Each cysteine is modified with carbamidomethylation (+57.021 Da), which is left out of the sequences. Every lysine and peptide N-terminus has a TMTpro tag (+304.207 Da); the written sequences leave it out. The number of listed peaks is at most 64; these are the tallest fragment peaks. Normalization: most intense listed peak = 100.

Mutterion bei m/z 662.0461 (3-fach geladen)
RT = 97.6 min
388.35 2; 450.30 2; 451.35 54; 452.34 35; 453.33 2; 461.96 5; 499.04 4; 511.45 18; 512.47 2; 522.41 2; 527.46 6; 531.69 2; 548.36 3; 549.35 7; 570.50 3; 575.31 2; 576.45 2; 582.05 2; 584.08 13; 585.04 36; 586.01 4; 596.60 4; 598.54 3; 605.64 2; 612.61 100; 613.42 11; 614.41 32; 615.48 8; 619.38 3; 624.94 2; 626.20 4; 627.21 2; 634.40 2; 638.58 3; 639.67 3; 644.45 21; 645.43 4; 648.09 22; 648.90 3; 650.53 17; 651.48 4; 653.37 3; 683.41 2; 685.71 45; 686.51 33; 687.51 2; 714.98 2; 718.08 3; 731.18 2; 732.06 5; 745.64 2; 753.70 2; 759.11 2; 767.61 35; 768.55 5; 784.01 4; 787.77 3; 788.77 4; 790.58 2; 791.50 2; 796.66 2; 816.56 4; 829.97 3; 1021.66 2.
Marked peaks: 451.35 (y(1)), 614.41 (y(2)), 816.56 (y(4)), 1021.66 (b(7)), 511.45 (b(7)^2), 585.04 (b(8)^2), 650.53 (b(9)^2), 767.61 (b(11)^2), 644.45 (b(4)-H2O), 791.50 (b(5)-H2O), 685.71 (b(10)^2 or y(3)), 615.48 (y(2) iso1)
Top candidate: GVNSFLVFMAYK
Match confidence: almost certain, 99%
PTMs: only the fixed ones; Mass error: +0.8 ppm; Share of listed intensity explained: 44%; Cleavages seen: 5 of 11; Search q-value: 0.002; Protein: Dihydropyrimidinase-related protein 4 (DPYSL4, O14531); Protein's organism: Homo sapiens; Precursor neutral mass: 1983.116 Da

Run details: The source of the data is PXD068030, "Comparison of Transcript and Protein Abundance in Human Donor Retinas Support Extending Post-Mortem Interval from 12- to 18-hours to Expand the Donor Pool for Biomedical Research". The biological material was derived from Homo sapiens. Sample details: material: retina (macular punch inferior to fovea); mixed in multiplex: post-mortem interval 12 h and 18 h, 7 donors; fraction: high pH fraction 40% acetonitrile. The sample was digested using trypsin. Fragmentation by CID; spectra measured on Orbitrap Eclipse. Low-resolution MS/MS; allow 0.5 m/z on fragment masses.